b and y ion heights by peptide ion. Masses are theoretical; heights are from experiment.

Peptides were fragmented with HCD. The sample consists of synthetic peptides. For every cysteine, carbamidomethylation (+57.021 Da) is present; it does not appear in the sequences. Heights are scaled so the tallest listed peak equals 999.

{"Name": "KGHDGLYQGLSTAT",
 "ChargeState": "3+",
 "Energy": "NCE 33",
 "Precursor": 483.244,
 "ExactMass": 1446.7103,
 "mz_array": [120.066, 186.124, 191.103, 248.119, 304.661, 323.183, 386.193, 438.210, 450.222, 478.733, 495.231, 535.275, 578.791, 608.315, 629.315, 771.378, 899.437, 956.458, 1069.542],
 "intensity_array": [999, 20, 130, 30, 80, 60, 150, 50, 170, 549, 40, 210, 40, 170, 10, 90, 40, 100, 30],
 "label": ["y1", "b2", "y2", "b5++", "b6++", "b3", "b7++", "b4", "b8++", "b9++", "b5", "b10++", "b11++", "b6", "b12++", "b7", "b8", "b9", "b10"]}

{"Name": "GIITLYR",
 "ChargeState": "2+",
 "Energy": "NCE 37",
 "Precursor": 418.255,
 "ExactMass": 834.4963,
 "mz_array": [171.113, 175.119, 284.197, 338.182, 451.266, 552.314, 665.398],
 "intensity_array": [160, 430, 20, 180, 320, 999, 619],
 "label": ["b2", "y1", "b3", "y2", "y3", "y4", "y5"]}

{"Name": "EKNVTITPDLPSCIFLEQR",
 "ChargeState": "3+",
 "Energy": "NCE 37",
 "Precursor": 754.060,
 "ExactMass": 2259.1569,
 "mz_array": [175.119, 258.145, 303.178, 343.198, 372.188, 432.220, 471.256, 545.304, 572.304, 575.290, 685.388, 692.373, 786.436, 805.457, 965.487, 998.515, 1052.519, 1111.599, 1149.572, 1262.656, 1377.683],
 "intensity_array": [380, 220, 420, 30, 210, 220, 180, 320, 90, 110, 170, 789, 220, 360, 430, 70, 559, 90, 999, 50, 60],
 "label": ["y1", "b2", "y2", "b6++", "b3", "y3", "b4", "y4", "b5", "y9++", "b6", "y5", "b7", "y6", "y7", "b9", "y8", "b10", "y9", "y10", "y11"]}

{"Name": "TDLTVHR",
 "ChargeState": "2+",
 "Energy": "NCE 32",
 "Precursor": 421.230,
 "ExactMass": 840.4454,
 "mz_array": [175.119, 217.082, 256.651, 312.178, 313.193, 330.166, 370.706, 411.246, 431.214, 512.294, 625.378, 740.405],
 "intensity_array": [989, 440, 40, 270, 90, 80, 50, 460, 40, 999, 679, 310],
 "label": ["y1", "b2", "y4++", "y2", "y5++", "b3", "y6++", "y3", "b4", "y4", "y5", "y6"]}

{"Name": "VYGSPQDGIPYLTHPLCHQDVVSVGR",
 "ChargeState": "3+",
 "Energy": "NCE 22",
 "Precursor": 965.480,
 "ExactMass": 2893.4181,
 "mz_array": [175.119, 263.139, 320.160, 407.193, 616.378, 632.304, 683.848, 747.331, 802.902, 859.444, 917.436, 989.502, 1074.555, 1132.068, 1196.097, 1244.624, 1316.651],
 "intensity_array": [33, 100, 67, 200, 33, 33, 100, 67, 67, 100, 266, 999, 233, 100, 33, 566, 200],
 "label": ["y1", "b2", "b3", "b4", "y6", "b6", "y12++", "b7", "y14++", "y15++", "b9", "y17++", "y19++", "y20++", "y21++", "y22++", "y24++"]}

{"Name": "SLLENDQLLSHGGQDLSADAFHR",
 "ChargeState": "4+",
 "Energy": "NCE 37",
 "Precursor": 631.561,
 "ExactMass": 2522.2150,
 "mz_array": [175.119, 201.123, 230.127, 265.645, 312.178, 314.207, 323.159, 387.188, 402.193, 459.246, 530.283, 557.293, 580.278, 637.300, 645.310, 705.829, 716.347, 749.345, 803.379, 804.387, 805.887, 862.429, 916.464, 926.458, 983.972, 1031.490, 1040.993, 1159.549, 1216.571, 1273.592, 1410.651, 1497.683, 1610.767],
 "intensity_array": [470, 999, 50, 50, 200, 210, 40, 50, 80, 310, 809, 30, 50, 40, 579, 320, 579, 310, 939, 400, 150, 190, 260, 70, 70, 160, 90, 70, 80, 240, 60, 50, 40],
 "label": ["y1", "b2", "y3++", "y4++", "y2", "b3", "y5++", "y10+++", "y7++", "y3", "y4", "b5", "y10++", "y12++", "y5", "y13++", "y6", "y14++", "y7", "b15++", "y15++", "y16++", "y8", "y17++", "y18++", "y9", "y19++", "y10", "y11", "y12", "y13", "y14", "y15"]}

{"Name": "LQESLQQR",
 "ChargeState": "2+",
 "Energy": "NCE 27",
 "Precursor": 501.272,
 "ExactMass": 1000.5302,
 "mz_array": [175.119, 242.150, 303.178, 371.193, 431.236, 444.730, 458.225, 544.320, 631.352, 760.395, 888.453],
 "intensity_array": [30, 380, 60, 60, 110, 80, 20, 60, 270, 999, 60],
 "label": ["y1", "b2", "y2", "b3", "y3", "y7++", "b4", "y4", "y5", "y6", "y7"]}

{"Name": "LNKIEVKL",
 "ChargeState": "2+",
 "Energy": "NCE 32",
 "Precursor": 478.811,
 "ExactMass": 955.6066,
 "mz_array": [132.102, 228.134, 260.197, 356.229, 359.265, 365.247, 413.263, 422.269, 469.313, 488.308, 598.356, 601.392, 697.424, 729.487, 825.519, 843.530],
 "intensity_array": [470, 519, 999, 410, 500, 240, 80, 839, 420, 480, 599, 659, 410, 929, 70, 609],
 "label": ["y1", "b2", "y2", "b3", "y3", "y6++", "b7++", "y7++", "b4", "y4", "b5", "y5", "b6", "y6", "b7", "y7"]}